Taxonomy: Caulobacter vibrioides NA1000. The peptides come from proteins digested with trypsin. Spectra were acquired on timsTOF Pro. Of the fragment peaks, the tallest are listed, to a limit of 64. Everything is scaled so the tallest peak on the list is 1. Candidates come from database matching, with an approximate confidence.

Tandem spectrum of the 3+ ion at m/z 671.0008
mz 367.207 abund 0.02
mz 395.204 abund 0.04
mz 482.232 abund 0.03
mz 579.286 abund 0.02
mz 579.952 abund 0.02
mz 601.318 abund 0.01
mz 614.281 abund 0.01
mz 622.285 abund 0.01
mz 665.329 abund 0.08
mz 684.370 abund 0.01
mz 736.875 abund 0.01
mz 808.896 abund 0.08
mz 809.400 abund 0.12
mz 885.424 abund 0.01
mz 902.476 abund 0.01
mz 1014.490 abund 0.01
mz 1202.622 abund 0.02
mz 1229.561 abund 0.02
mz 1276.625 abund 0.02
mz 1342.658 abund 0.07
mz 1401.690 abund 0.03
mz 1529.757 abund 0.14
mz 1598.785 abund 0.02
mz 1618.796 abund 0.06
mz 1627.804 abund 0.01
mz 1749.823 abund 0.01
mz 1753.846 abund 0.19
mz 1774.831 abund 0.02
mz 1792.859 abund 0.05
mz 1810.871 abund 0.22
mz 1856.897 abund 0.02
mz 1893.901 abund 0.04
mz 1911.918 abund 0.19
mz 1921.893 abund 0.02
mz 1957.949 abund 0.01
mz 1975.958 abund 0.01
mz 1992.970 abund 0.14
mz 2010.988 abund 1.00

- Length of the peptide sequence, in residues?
  Length: 19 residues.

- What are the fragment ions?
  902.476 -> y7+; 601.318 -> y10++; 1401.690 -> y12+; 736.875 -> y13++; 1529.757 -> y14+; 808.896 -> y15++; 1753.846 -> y16+; 1810.871 -> y17+; 1911.918 -> y18+; 395.204 -> b4+; 482.232 -> b5+; 684.370 -> y5-H2O+; 1014.490 -> y8-NH3+; 1598.785 -> y15-H2O+; 1792.859 -> y17-H2O+; 1893.901 -> y18-H2O+; 367.207 -> a4+; 665.329 -> parent-NH3+++; 2010.988 -> parent+; 809.400 -> y15++ isotope

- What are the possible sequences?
  VTGHSGAAEAVEAEELERR (very strong)

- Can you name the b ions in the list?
  b4 and b5.